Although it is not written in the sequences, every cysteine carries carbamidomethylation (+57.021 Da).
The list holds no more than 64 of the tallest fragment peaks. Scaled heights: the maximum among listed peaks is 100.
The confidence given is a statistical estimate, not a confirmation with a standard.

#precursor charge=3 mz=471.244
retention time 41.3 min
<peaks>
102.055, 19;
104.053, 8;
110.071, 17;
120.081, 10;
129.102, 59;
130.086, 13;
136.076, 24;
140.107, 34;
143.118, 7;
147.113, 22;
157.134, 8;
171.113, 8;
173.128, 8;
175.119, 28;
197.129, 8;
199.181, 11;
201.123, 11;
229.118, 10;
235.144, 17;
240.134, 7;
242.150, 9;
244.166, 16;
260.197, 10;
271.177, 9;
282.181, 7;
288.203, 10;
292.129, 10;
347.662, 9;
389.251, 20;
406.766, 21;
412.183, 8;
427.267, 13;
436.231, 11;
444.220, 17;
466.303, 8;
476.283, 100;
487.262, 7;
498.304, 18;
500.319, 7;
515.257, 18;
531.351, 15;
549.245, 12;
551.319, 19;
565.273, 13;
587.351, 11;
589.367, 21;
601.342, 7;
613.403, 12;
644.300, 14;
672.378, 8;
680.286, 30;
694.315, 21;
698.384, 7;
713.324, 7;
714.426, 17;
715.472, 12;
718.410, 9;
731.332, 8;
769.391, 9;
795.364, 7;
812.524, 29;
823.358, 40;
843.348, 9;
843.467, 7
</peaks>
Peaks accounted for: 102.055 = E immonium, 110.071 = H immonium, 157.134 = a1, 175.119 = y1, 271.177 = a2, 288.203 = y2, 347.662 = b5 2+, 389.251 = y3, 412.183 = b6 2+, 436.231 = b3, 476.283 = y4, 565.273 = b4, 589.367 = y5, 694.315 = b5, 718.410 = y6, 795.364 = a6, 823.358 = b6
Interpretation: K(prop)NHEEEISTLR
Probability: 75%
Measured neutral mass: 1410.710 Da

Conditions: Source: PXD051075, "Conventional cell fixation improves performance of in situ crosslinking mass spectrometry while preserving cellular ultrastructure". Organisms in this study: Escherichia coli and Homo sapiens. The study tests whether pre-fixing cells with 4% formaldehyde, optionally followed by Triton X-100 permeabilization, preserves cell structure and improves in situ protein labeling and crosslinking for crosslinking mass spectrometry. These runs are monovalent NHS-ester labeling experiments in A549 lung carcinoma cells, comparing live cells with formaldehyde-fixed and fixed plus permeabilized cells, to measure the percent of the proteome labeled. Proteins were proteolysed with trypsin. Tandem mass spectra were obtained on Orbitrap Eclipse by means of HCD fragmentation.